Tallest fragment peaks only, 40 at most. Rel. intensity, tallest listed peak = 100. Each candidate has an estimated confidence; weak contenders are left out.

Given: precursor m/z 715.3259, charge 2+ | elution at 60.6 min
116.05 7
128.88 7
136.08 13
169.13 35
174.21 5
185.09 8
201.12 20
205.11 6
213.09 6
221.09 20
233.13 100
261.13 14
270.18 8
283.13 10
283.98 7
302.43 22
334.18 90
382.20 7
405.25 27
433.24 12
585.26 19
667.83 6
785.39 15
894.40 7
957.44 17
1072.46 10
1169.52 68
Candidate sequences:
* M[+15.9949]IPDGDFNSYVR	0.85
Modifications: oxidation on M1 | Monoisotopic mass: 1428.6344 Da | Precursor error: +2.0 ppm | Intensity explained: 48% | Bonds covered: 4 of 11 | Neutral mass: 1428.637 Da
Ions assigned:
136.08 immonium Y
185.09 int(PD-CO)
213.09 int(PD)
233.13 a2
261.13 b2
585.26 y10 2+
785.39 y6
957.44 y8
1072.46 y9
1169.52 y10

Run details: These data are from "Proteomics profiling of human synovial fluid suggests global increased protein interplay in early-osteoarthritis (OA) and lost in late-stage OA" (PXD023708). The biological material was derived from Homo sapiens. The study profiles the synovial fluid proteome of patients with late-stage knee osteoarthritis (arthroplasty), early knee osteoarthritis (arthroscopy for degenerative meniscal tear) and deceased controls without knee osteoarthritis. It examines differential expression and protein co-expression across the groups. Samples were measured mainly by data-independent acquisition, with some data-dependent runs. Sample conditions: material: synovial fluid; clinical group: knee osteoarthritis. Proteins were cut into peptides with trypsin. Note that the data were acquired on Q Exactive HF-X with HCD fragmentation.